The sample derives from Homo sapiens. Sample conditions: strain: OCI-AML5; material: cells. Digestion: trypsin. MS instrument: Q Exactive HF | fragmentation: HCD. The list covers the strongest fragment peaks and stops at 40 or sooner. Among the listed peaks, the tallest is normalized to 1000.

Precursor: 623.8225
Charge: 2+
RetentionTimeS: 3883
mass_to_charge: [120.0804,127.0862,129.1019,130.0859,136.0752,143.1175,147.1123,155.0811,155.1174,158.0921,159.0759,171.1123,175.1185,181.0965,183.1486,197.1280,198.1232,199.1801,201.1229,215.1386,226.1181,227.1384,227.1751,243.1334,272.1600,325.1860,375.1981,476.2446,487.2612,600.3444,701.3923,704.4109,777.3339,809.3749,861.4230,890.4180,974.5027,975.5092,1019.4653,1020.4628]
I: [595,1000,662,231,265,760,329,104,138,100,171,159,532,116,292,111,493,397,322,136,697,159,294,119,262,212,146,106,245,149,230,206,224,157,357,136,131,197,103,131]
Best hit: (cam)-PAVLGFEGSANK, probability 0.80
Fragment matches: imm F = 120.0804, a1 = 127.0862, y1-H2O = 129.1019, y1-NH3 = 130.0859, y1 = 147.1123, b1 = 155.0811, a2 = 198.1232, b2 = 226.1181, b3 = 325.1860, y5 = 476.2446, y8 = 809.3749